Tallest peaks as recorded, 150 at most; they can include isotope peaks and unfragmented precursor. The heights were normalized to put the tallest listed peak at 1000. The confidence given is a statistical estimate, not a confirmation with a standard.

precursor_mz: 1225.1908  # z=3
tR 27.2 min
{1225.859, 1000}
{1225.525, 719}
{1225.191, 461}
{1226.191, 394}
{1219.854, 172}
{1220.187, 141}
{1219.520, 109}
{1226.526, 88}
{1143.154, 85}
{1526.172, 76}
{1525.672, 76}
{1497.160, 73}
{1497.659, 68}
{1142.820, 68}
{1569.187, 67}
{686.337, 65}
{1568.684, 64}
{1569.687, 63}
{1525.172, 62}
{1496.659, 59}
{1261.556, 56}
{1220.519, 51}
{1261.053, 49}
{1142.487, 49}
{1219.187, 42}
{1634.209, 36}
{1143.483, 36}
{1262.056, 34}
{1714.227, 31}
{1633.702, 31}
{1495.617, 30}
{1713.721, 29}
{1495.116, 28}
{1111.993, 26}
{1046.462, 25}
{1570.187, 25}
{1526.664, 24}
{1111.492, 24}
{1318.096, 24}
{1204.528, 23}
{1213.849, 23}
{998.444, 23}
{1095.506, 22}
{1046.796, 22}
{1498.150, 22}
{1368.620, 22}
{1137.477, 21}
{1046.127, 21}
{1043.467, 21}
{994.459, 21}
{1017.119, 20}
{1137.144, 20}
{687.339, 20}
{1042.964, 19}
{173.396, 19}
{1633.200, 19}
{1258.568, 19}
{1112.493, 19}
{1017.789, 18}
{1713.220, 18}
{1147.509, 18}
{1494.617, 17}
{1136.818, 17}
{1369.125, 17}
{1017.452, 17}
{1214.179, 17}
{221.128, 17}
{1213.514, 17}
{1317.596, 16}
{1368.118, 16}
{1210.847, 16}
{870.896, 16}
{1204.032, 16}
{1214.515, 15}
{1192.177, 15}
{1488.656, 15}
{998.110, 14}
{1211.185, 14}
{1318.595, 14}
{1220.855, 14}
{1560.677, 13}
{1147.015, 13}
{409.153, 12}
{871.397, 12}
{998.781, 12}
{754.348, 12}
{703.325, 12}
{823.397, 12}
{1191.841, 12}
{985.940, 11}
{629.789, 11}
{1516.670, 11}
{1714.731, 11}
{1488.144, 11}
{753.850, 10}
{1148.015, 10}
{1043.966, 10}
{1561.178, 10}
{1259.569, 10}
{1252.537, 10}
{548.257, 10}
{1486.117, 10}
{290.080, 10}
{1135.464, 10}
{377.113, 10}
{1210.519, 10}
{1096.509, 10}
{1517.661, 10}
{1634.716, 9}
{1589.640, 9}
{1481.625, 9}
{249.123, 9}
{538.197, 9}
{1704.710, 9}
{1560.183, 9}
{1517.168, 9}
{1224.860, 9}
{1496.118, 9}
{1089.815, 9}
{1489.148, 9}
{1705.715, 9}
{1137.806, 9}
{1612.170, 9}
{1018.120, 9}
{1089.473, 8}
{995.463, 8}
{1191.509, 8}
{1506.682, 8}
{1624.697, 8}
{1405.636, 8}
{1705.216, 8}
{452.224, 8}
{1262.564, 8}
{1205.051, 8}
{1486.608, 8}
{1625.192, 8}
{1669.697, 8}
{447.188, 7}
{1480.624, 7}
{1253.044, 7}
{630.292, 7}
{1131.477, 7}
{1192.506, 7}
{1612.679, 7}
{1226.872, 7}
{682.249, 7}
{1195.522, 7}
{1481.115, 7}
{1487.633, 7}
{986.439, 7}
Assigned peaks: 452.22 is y3, 686.34 is y5, 823.40 is y6, 994.46 is y8, 1095.51 is y9, 548.26 is y9(2+), 1258.57 is y10, 629.79 is y10(2+), 1405.64 is y11, 703.33 is y11(2+), 1506.68 is y12, 753.85 is y12(2+), 870.90 is y14(2+), 985.94 is y16(2+), 1042.96 is y17(2+), 1111.49 is y18(2+), 1147.02 is y19(2+), 1204.03 is y20(2+), 1261.05 is y21(2+), 1317.60 is y22(2+), 1368.12 is y23(2+), 1496.66 is y25(2+), 1525.17 is y26(2+), 1568.68 is y27(2+), 1633.20 is y28(2+), 1713.22 is y29(2+), 1142.49 is y29(3+), 1191.51 is y30(3+), 249.12 is b2, 409.15 is b3, 538.20 is b4, 682.25 is b6, 1589.64 is b14, 1494.62 is b26(2+), 1195.52 is y20-NH3(2+), 1252.54 is y21-NH3(2+), 1516.67 is y26-NH3(2+), 1560.18 is y27-NH3(2+), 1624.70 is y28-NH3(2+), 1704.71 is y29-NH3(2+), 1135.46 is b10-H2O, 1486.12 is b26-NH3(2+), 221.13 is a2, 1219.19 is precursor-H2O(3+), 1219.52 is precursor-NH3(3+), 1225.19 is precursor(3+), 290.08 is int C[+57.0215]Q[+0.9840], 377.11 is int C[+57.0215]Q[+0.9840]S, 630.29 is y10(2+) isotope, 687.34 is y5 isotope, 754.35 is y12(2+) isotope, 871.40 is y14(2+) isotope, 986.44 is y16(2+) isotope, 995.46 is y8 isotope, 1043.47 is y17(2+) isotope, 1043.97 is y17(2+) 2nd isotope, 1096.51 is y9 isotope, 1111.99 is y18(2+) isotope, 1112.49 is y18(2+) 2nd isotope, 1142.82 is y29(3+) isotope, 1143.15 is y29(3+) 2nd isotope, 1143.48 is y29(3+) 3rd isotope, 1147.51 is y19(2+) isotope, 1148.02 is y19(2+) 2nd isotope, 1191.84 is y30(3+) isotope, 1192.18 is y30(3+) 2nd isotope, 1192.51 is y30(3+) 3rd isotope, 1204.53 is y20(2+) isotope, 1219.85 is precursor-NH3(3+) isotope, 1220.19 is precursor-NH3(3+) 2nd isotope, 1220.52 is precursor-NH3(3+) 3rd isotope, 1225.53 is precursor(3+) isotope, 1225.86 is precursor(3+) 2nd isotope, 1226.19 is precursor(3+) 3rd isotope, 1253.04 is y21-NH3(2+) isotope, 1259.57 is y10 isotope, 1261.56 is y21(2+) isotope, 1262.06 is y21(2+) 2nd isotope, 1262.56 is y21(2+) 3rd isotope, 1318.10 is y22(2+) isotope, 1318.60 is y22(2+) 2nd isotope, 1368.62 is y23(2+) isotope, 1369.13 is y23(2+) 2nd isotope, 1486.61 is b26-NH3(2+) isotope, 1495.12 is b26(2+) isotope, 1495.62 is b26(2+) 2nd isotope, 1496.12 is b26(2+) 3rd isotope, 1497.16 is y25(2+) isotope, 1497.66 is y25(2+) 2nd isotope, 1498.15 is y25(2+) 3rd isotope, 1517.17 is y26-NH3(2+) isotope, 1517.66 is y26-NH3(2+) 2nd isotope, 1525.67 is y26(2+) isotope, 1526.17 is y26(2+) 2nd isotope, 1526.66 is y26(2+) 3rd isotope, 1560.68 is y27-NH3(2+) isotope, 1561.18 is y27-NH3(2+) 2nd isotope, 1569.19 is y27(2+) isotope, 1569.69 is y27(2+) 2nd isotope, 1570.19 is y27(2+) 3rd isotope, 1625.19 is y28-NH3(2+) isotope, 1633.70 is y28(2+) isotope, 1634.21 is y28(2+) 2nd isotope, 1634.72 is y28(2+) 3rd isotope, 1705.22 is y29-NH3(2+) isotope, 1705.72 is y29-NH3(2+) 2nd isotope, 1713.72 is y29(2+) isotope, 1714.23 is y29(2+) 2nd isotope, 1714.73 is y29(2+) 3rd isotope
Possible identities:
1. TFC[+57.0215]Q[+0.9840]SGPC[+57.0215]TINNAHNTESFTFYTGNHPHNYR: almost certain
PTMs: carbamidomethylation on C3, deamidation on Q4 and carbamidomethylation on C8; Error: -0.8 ppm; Backbone bonds with an ion: 23 of 30; Protein match: Uncharacterized protein (FEAC_24950, A0A0D8FU75); Residues: 163-193; Stretches of unproven order: P7-C8, T16-E17, S18-F19, G24-N25, P27-H28, N29-R31

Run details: Species sampled: Ferrimicrobium acidiphilum DSM 19497. Recorded for this sample: run type: fraction series; strain: DSM 19497; material: cells; fraction: basic reverse phase fraction 10. The peptides come from proteins digested with trypsin. Note that the data were acquired on Orbitrap Fusion with HCD fragmentation.